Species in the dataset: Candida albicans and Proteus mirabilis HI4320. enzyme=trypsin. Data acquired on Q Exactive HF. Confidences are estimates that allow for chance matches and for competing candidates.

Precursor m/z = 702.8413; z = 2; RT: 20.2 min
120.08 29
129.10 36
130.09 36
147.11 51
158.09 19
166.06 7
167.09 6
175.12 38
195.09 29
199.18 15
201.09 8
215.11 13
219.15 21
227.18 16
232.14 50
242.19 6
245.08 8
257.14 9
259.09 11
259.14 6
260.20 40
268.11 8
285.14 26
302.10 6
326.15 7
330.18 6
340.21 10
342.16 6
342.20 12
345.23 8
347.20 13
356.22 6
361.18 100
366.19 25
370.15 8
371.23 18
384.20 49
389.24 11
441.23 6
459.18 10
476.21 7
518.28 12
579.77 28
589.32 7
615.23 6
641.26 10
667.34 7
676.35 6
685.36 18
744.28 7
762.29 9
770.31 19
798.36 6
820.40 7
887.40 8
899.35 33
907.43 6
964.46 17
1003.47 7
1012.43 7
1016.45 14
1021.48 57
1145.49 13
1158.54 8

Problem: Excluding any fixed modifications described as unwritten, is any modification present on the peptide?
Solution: No, nothing to report.

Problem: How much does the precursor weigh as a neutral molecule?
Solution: 1403.668 Da, the result of (m/z minus 1.00728) times 2.

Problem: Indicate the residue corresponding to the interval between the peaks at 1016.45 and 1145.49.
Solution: It works out to 129.04, which fits glutamate (E) (residue mass 129.04).

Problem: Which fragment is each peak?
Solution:
147.11	y1
260.20	y2
389.24	y3
518.28	y4
589.32	y5
676.35	y6
820.40	y8
907.43	y9
964.46	y10
1021.48	y11
1158.54	y12
579.77	y12(2+)
384.20	b3
887.40	b10
1016.45	b11
1145.49	b12
129.10	y1-18
130.09	y1-17
242.19	y2-18
371.23	y3-18
1003.47	y11-18
366.19	b3-18
798.36	b9-18
219.15	a2
167.09	HG-28 internal
195.09	HG internal
201.09	AE internal
257.14	FH-28 internal
259.09	EE internal
285.14	FH internal
342.16	FHG internal
120.08	F immonium

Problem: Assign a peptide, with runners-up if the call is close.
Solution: VFHGGSGSSAEEIK
Conf.: 0.99
Could also be: none found

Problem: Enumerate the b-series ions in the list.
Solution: b3, b10, b11 and b12.